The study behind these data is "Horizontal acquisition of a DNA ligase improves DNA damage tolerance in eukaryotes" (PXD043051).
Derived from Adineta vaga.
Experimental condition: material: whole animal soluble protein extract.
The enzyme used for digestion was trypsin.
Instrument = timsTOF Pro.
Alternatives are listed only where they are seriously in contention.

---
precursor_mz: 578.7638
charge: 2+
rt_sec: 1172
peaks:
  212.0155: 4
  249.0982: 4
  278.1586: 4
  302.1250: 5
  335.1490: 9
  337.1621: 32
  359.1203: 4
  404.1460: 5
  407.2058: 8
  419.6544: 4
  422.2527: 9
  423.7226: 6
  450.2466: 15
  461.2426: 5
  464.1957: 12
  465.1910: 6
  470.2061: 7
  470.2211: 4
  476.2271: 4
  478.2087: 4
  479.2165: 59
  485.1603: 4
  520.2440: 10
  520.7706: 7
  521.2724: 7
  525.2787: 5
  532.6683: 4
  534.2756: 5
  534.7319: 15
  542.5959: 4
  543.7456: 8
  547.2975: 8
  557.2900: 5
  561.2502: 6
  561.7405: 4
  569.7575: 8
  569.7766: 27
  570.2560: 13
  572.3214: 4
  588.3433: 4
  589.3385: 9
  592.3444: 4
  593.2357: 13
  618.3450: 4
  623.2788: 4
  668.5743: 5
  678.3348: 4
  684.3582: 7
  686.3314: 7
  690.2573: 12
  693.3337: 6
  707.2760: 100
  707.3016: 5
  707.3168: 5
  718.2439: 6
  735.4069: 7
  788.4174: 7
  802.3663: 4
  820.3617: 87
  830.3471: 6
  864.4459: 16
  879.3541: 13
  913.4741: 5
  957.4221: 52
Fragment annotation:
335.1490  y2 +C[Carbamidomethyl]R
464.1957  y3 +E
593.2357  y4 +E
707.2760  y5 +N
820.3617  y6 +L
957.4221  y7 +H
479.2165  y7++
337.1621  b3 +AQH
450.2466  b4 +L
693.3337  b6 +NE
690.2573  y5-NH3
470.2061  y7-H2O++
534.7319  y8-NH3++
422.2527  a4
569.7575  prec-H2O++
570.2560  prec-NH3++
Peptide call: AQHLNEEC[Carbamidomethyl]R [confident]
Calculated monoisotopic mass: 1155.5091 Da | Precursor error: +3.4 ppm | Share of listed intensity explained: 60% | Backbone bonds with an ion: 6 of 8